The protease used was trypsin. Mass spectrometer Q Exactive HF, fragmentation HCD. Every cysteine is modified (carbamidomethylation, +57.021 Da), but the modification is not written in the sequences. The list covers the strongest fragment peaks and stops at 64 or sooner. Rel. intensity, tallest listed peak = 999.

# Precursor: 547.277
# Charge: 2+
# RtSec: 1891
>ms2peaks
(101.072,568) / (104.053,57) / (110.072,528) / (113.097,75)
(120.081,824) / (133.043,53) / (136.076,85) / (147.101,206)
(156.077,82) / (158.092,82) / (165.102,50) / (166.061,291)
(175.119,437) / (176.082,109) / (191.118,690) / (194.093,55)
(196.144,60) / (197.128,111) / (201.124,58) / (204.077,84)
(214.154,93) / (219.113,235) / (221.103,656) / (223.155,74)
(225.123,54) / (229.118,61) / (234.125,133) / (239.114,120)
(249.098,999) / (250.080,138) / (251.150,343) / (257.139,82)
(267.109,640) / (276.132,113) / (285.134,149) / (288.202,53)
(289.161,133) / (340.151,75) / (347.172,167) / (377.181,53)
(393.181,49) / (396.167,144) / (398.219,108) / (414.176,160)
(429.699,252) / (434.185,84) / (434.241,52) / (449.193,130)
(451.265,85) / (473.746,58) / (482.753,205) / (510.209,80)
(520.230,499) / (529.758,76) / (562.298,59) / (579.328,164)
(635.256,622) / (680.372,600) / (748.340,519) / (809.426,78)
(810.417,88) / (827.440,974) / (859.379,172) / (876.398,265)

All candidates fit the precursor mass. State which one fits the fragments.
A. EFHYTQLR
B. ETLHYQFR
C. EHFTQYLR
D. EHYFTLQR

EHFTQYLR, candidate C. Counting the matched b and y ions gives 5 for A, 2 for B, 9 for C and 4 for D.

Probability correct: 99%
Matched peaks: 175.119 [y1 +R], 288.202 [y2 +L], 451.265 [y3 +Y], 579.328 [y4 +Q], 680.372 [y5 +T], 827.440 [y6 +F], 482.753 [y7^2 +H], 267.109 [b2 +EH], 414.176 [b3 +F], 158.092 [y1-17], 434.241 [y3-17], 562.298 [y4-17], 809.426 [y6-18], 810.417 [y6-17], 473.746 [y7-18^2], 249.098 [b2-18], 396.167 [b3-18], 239.114 [a2], 257.139 [internal HF-28], 285.134 [internal HF], 377.181 [internal FTQ], 101.072 [immonium Q], 110.072 [immonium H], 120.081 [immonium F], 136.076 [immonium Y]
Likely interfering peptide: AFQIDACGGR [z=2] - 219.113 [b2], 289.161 [y3], 347.172 [b3], 449.193 [y4], 520.230 [y5], 635.256 [y6], 748.340 [y7], 876.398 [y8]